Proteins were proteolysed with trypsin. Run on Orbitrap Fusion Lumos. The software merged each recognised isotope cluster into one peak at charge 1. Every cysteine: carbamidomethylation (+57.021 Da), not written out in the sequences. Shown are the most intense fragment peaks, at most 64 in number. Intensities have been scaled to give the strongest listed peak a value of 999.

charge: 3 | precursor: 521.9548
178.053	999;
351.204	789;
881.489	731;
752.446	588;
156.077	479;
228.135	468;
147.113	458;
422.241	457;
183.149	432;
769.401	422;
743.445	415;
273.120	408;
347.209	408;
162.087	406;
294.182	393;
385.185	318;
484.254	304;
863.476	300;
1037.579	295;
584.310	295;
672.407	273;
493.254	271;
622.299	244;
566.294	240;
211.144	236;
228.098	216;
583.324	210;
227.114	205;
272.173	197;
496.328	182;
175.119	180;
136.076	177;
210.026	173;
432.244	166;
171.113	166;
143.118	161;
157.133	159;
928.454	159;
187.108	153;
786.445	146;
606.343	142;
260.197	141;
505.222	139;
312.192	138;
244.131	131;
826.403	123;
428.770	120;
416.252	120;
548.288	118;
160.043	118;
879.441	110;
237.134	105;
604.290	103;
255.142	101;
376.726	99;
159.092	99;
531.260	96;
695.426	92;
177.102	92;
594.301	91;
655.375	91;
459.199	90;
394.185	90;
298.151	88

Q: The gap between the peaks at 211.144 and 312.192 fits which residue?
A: The separation is 101.048, consistent with threonine (T) at residue mass 101.048.

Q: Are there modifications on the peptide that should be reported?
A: None to report.

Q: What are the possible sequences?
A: PLTSQGVEGAQHVIK
P(correct): 0.99

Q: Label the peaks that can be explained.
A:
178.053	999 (?);
351.204	789 (?);
881.489	731 (y8);
752.446	588 (y7);
156.077	479 (?);
228.135	468 (?);
147.113	458 (y1);
422.241	457 (?);
183.149	432 (a2);
769.401	422 (?);
743.445	415 (?);
273.120	408 (SQG internal);
347.209	408 (?);
162.087	406 (?);
294.182	393 (b3-H2O);
385.185	318 (?);
484.254	304 (?);
863.476	300 (y8-H2O);
1037.579	295 (y10);
584.310	295 (b6);
672.407	273 (?);
493.254	271 (?);
622.299	244 (?);
566.294	240 (b6-H2O);
211.144	236 (b2);
228.098	216 (?);
583.324	210 (y11++);
227.114	205 (?);
272.173	197 (?);
496.328	182 (y4);
175.119	180 (?);
136.076	177 (?);
210.026	173 (?);
432.244	166 (y8-H2O++);
171.113	166 (?);
143.118	161 (?);
157.133	159 (?);
928.454	159 (?);
187.108	153 (?);
786.445	146 (?);
606.343	142 (?);
260.197	141 (y2);
505.222	139 (?);
312.192	138 (b3);
244.131	131 (?);
826.403	123 (?);
428.770	120 (?);
416.252	120 (?);
548.288	118 (?);
160.043	118 (?);
879.441	110 (?);
237.134	105 (?);
604.290	103 (?);
255.142	101 (?);
376.726	99 (y7++);
159.092	99 (?);
531.260	96 (?);
695.426	92 (y6);
177.102	92 (?);
594.301	91 (b12-H2O++);
655.375	91 (?);
459.199	90 (?);
394.185	90 (GAQH internal);
298.151	88 (?)

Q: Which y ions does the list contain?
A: y1, y2, y4, y6, y7, y8, y10 and y11.

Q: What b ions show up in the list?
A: b2, b3 and b6.